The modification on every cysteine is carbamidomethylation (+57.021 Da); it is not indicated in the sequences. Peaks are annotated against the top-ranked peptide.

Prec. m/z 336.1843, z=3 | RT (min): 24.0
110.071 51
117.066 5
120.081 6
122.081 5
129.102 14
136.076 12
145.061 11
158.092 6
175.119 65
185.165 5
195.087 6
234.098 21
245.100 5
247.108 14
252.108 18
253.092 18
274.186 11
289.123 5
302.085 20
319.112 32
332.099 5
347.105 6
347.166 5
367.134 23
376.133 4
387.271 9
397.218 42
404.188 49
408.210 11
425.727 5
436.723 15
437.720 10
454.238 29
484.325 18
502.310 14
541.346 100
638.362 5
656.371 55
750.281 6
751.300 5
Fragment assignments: 175.119 y1 | 274.186 y2 | 387.271 y3 | 484.325 y4 | 541.346 y5 | 656.371 y6 | 397.218 y7^2 | 425.727 y8^2 | 454.238 y9^2 | 158.092 y1-NH3 | 638.362 y6-H2O | 129.102 a2 | 195.087 int GH | 252.108 int GGH | 253.092 int HD | 367.134 int GGHD | 110.071 imm. H
Match: VGGHDGPLVR
Posterior probability: 99%
PTMs: none | Theoretical neutral mass: 1005.5356 Da | Precursor error: -4.5 ppm | Share of listed intensity explained: 64% | Protein match: Kelch-like protein 2 (KLHL2, O95198) | Residues: 501-510 | Organism: Homo sapiens | Precursor neutral mass: 1005.531 Da | Residues whose order the peaks leave open: none

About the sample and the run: The sample is from Homo sapiens. Ion dissociation was performed by HCD.